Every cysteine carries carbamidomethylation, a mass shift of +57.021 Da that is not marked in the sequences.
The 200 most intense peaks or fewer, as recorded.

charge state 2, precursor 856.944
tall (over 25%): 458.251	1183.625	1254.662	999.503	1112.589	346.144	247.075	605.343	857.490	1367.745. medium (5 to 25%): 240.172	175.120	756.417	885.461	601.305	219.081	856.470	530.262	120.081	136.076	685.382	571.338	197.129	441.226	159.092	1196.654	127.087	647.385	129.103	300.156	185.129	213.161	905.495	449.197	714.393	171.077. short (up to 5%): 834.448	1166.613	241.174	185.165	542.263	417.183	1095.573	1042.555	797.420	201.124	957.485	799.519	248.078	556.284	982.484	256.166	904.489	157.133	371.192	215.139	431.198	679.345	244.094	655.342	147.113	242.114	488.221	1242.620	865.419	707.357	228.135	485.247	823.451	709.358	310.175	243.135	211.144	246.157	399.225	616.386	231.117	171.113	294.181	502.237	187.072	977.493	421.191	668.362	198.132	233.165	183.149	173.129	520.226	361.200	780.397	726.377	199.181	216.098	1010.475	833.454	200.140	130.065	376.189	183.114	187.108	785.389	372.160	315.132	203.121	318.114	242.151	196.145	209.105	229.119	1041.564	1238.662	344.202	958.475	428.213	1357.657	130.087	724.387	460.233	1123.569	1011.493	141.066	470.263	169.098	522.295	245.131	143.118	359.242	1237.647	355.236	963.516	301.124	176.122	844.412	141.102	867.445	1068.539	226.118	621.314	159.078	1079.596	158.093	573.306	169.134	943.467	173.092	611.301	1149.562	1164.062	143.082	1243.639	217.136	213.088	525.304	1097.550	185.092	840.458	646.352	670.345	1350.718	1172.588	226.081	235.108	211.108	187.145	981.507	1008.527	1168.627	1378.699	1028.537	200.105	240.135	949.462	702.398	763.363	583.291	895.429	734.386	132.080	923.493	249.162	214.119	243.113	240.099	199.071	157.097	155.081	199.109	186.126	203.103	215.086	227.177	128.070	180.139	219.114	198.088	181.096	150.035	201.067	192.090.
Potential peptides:
* DMVLAALNEANIPWR [0.99]
Precursor neutral mass: 1711.873 Da
Peaks accounted for: {"143.082": "int. AA", "157.133": "int. LA-CO", "158.093": "y1-NH3", "159.092": "immonium W", "175.120": "y1", "176.122": "y1 13C", "183.149": "int. IP-CO", "185.129": "int. LA", "185.165": "int. VL-CO", "200.140": "int. LN-CO", "203.121": "int. MV-CO", "211.144": "int. IP", "213.161": "int. VL", "216.098": "int. NE-CO", "219.081": "a2", "226.081": "int. NE-H2O", "228.135": "int. LN", "231.117": "int. MV", "244.094": "int. NE", "247.075": "b2", "248.078": "b2 13C", "256.166": "int. LAA", "315.132": "int. NEA", "344.202": "int. MVL", "346.144": "b3", "355.236": "int. VLAA", "361.200": "y2", "428.213": "int. ALNE", "441.226": "y3-NH3", "458.251": "y3", "530.262": "b5", "571.338": "y4", "573.306": "a6", "583.291": "b6-H2O", "601.305": "b6", "685.382": "y5", "714.393": "b7", "756.417": "y6", "867.445": "y7-H2O", "885.461": "y7", "982.484": "y8-NH3", "999.503": "y8", "1011.493": "b10-NH3", "1112.589": "y9", "1183.625": "y10", "1254.662": "y11", "1350.718": "y12-NH3", "1367.745": "y12"}

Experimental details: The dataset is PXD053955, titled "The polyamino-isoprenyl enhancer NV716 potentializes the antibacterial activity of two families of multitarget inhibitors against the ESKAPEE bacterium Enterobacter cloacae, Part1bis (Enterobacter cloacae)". Organism(s): Enterobacter cloacae. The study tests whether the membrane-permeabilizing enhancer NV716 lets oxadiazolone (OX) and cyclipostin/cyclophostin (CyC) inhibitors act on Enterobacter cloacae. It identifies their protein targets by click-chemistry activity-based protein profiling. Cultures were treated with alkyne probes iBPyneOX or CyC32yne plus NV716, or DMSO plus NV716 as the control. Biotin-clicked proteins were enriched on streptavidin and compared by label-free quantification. The sample: strain: ATCC 23355; material: cell lysate; extract: streptavidin enrichment of click-labelled proteins. The proteins had been digested by trypsin. The measurements were made on Q Exactive Plus. Where isotope peaks gave a fragment's charge, it was converted to its singly charged m/z.